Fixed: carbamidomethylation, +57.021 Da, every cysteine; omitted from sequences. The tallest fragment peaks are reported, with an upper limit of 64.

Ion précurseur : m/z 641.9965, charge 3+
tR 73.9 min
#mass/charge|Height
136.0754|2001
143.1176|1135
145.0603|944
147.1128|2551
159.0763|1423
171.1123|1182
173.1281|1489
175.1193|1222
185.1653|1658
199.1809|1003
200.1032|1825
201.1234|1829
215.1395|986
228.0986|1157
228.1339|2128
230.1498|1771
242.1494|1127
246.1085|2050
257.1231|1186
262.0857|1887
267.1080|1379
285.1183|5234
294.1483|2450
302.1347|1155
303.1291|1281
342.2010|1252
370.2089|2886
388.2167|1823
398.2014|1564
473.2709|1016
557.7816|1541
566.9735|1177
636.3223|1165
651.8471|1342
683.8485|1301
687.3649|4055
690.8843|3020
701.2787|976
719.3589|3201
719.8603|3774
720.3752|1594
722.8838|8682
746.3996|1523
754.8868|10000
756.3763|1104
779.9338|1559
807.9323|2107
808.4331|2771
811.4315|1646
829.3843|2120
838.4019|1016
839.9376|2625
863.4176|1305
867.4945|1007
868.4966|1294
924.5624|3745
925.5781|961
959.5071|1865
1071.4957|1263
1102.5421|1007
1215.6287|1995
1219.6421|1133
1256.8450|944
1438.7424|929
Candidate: SGTGIAAM[+15.9949]SVMRPELIM[+15.9949]K
Estimated probability: 0.90
Alternative assignments: SGTGIAAMSVM[+15.9949]RPELIM[+15.9949]K, probability 0.10
The site of the modification is ambiguous.
Mods: oxidation on M8 and oxidation on M17
Molecular formula: C80H142N22O26S3
Monoisotopic mass: 1922.9628 Da
Error: +2.5 ppm
Explained intensity: 48%
Protein: V-type proton ATPase 16 kDa proteolipid subunit c (Atp6v0c, P63082)
Residues: 37-54
Explained peaks (best match): 145.0603 b2, 147.1128 y1, 228.0986 b3-H2O, 230.1498 y2-CH4SO, 242.1494 int. GIA, 246.1085 b3, 285.1183 b4-H2O, 294.1483 y2, 303.1291 b4, 398.2014 b5-H2O, 636.3223 precursor-NH3(3+), 651.8471 y11-CH4SO(2+), 683.8485 y11(2+), 687.3649 y12-CH4SO(2+), 719.3589 y12(2+), 719.8603 y12(2+) isotope, 722.8838 y13-CH4SO(2+), 746.3996 y6, 754.8868 y13(2+), 811.4315 y14(2+), 839.9376 y15(2+), 1219.6421 y10

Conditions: This sample is of Mus musculus origin. Sample details: material: retina; genotype: wild type; health: healthy; time: postnatal day 38; setting: dark rearing to postnatal day 28, then cyclic light rearing for 9 days; sex: female. Peptides were generated by digestion with trypsin. The instrument was Q Exactive, and the fragmentation method was HCD.